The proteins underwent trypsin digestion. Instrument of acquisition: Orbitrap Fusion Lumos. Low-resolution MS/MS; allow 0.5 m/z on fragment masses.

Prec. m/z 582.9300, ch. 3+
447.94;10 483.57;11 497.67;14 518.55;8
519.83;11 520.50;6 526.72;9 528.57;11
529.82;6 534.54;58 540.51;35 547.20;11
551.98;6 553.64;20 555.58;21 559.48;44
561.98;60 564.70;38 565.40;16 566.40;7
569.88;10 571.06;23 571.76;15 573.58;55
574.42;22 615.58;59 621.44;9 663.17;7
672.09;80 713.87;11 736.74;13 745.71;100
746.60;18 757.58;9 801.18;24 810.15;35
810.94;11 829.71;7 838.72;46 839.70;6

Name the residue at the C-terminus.
K, that is, lysine.

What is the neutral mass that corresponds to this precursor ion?
The value is 1745.768 Da, the product of (m/z − 1.00728) and 3.

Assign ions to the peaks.
447.94 y7++, 483.57 y8++ +A, 564.70 y9++ +Y, 615.58 y10++ +T, 672.09 y11++ +L, 745.71 y12++ +M[Oxidation], 810.15 y13++ +E, 540.51 y13+++, 838.72 y14++ +G, 559.48 y14+++, 801.18 b14++ or y13-H2O++

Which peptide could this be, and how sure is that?
AGEM[Oxidation]LTYAHDTQHEK
ID confidence: 0.99